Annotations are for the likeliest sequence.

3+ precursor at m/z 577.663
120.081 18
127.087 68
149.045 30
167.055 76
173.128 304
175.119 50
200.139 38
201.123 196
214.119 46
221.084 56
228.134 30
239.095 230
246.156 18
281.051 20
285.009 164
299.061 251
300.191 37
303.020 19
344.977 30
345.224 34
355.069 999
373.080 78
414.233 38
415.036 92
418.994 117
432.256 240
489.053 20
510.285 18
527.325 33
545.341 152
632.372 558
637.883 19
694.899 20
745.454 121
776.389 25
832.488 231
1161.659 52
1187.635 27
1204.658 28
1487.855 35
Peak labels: 175.119 (y1 +R), 246.156 (y2 +A), 345.224 (y3 +V), 432.256 (y4 +S), 545.341 (y5 +I), 632.372 (y6 +S), 745.454 (y7 +I), 832.488 (y8 +S), 1204.658 (y12), 201.123 (b2 +SL), 300.191 (b3 +V), 414.233 (b4 +N), 1187.635 (y12-17), 173.128 (a2), 200.139 (internal-NL-28), 214.119 (internal-VN), 228.134 (internal-NL)
Hits: {"SLVNLGGSK[+43.0058]SISISVAR": "90%"}
Modifications: carbamylation on K9
Molecular formula: C73H131N23O25
Monoisotopic mass: 1729.9686 Da
Bonds covered: 12 of 16
From protein: Keratin, type II cytoskeletal 1 (KRT1, P04264)
Position in protein: 66-82
Measured neutral mass: 1729.967 Da
Order not shown by the fragments: S1-L2, G6-K9

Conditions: Material from Pseudomonas aeruginosa BWHPSA046 was analysed. Conditions of this sample: strain: PAO1; material: total cell lysate; extract: streptavidin enrichment of desthiobiotin-clicked proteins. The protease here was trypsin. Data were collected on Q Exactive Plus. Fragment peaks have been charge-reduced to 1+ wherever their charge could be determined.